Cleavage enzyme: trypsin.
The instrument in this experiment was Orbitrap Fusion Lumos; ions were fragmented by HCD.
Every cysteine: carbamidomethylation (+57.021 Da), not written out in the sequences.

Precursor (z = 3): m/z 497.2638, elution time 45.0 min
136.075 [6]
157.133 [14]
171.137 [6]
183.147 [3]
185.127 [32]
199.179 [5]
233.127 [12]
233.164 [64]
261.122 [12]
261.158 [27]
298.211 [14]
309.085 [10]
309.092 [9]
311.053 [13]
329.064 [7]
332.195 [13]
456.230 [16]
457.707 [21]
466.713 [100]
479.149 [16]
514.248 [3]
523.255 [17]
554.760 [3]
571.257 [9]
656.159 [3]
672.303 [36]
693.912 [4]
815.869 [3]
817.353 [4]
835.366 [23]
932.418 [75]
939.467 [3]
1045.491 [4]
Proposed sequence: FLALLPYTDSHGR
Chance of being right: 99%
Modified residues: none | Calculated monoisotopic mass: 1488.7725 Da | Mass error: -2.0 ppm | Explained intensity: 85% | Precursor neutral mass: 1488.770 Da | Residues the ladder does not order: F1-L2, S10-R13
Annotation:
136.075 [6] <immonium Y>
157.133 [14] <internal LA-CO>
171.137 [6] <?>
183.147 [3] <?>
185.127 [32] <internal LA>
199.179 [5] <?>
233.127 [12] <internal PY-CO>
233.164 [64] <a2>
261.122 [12] <internal PY>
261.158 [27] <b2>
298.211 [14] <internal LAL>
309.085 [10] <?>
309.092 [9] <?>
311.053 [13] <?>
329.064 [7] <?>
332.195 [13] <b3>
456.230 [16] <y4>
457.707 [21] <y8-H2O++>
466.713 [100] <y8++>
479.149 [16] <?>
514.248 [3] <y9-H2O++>
523.255 [17] <y9++>
554.760 [3] <?>
571.257 [9] <y5>
656.159 [3] <?>
672.303 [36] <y6>
693.912 [4] <?>
815.869 [3] <?>
817.353 [4] <y7-H2O>
835.366 [23] <y7>
932.418 [75] <y8>
939.467 [3] <?>
1045.491 [4] <?>